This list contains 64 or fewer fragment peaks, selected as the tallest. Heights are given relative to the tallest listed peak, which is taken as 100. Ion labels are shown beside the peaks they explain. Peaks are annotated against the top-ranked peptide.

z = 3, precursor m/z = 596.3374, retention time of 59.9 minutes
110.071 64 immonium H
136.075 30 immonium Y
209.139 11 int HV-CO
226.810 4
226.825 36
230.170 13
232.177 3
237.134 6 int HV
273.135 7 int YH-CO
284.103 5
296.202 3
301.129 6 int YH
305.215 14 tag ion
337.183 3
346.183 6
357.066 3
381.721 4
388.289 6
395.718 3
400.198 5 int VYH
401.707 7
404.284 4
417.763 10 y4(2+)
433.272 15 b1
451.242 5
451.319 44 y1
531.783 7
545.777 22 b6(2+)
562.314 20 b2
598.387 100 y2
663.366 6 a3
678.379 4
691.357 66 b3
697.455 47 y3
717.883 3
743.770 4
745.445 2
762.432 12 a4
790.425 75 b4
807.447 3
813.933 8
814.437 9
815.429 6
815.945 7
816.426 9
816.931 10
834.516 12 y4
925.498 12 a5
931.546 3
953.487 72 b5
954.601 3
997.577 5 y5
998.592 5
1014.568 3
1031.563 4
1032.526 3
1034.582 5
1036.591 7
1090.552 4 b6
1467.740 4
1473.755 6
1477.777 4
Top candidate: [TMTpro]-QEEVYHVFK[TMTpro]
P(correct): 99%
Modified residues: a TMTpro tag on the N-terminus and a TMTpro tag on K9
Chemical formula: C71[13C]14H129N15[15N]4O22
Monoisotopic mass: 1785.9911 Da
Precursor error: -0.4 ppm
Bonds covered: 8 of 8
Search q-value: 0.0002
Protein match: histidine kinase (B9G79_05075, A0A1Z3N694)
Position in protein: 448-456
Taxon: Bdellovibrio bacteriovorus
Precursor neutral mass: 1785.990 Da
Order not shown by the fragments: none

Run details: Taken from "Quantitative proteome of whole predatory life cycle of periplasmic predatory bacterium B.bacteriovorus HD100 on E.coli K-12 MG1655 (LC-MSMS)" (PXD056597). Source organism: Bdellovibrio bacteriovorus HD100. The sample: strain: HD100 and K-12 MG1655; material: cell pellet; genotype: wild type; medium: Ca/HEPES buffer. Proteolytic enzyme: trypsin. MS instrument: Orbitrap Fusion Lumos.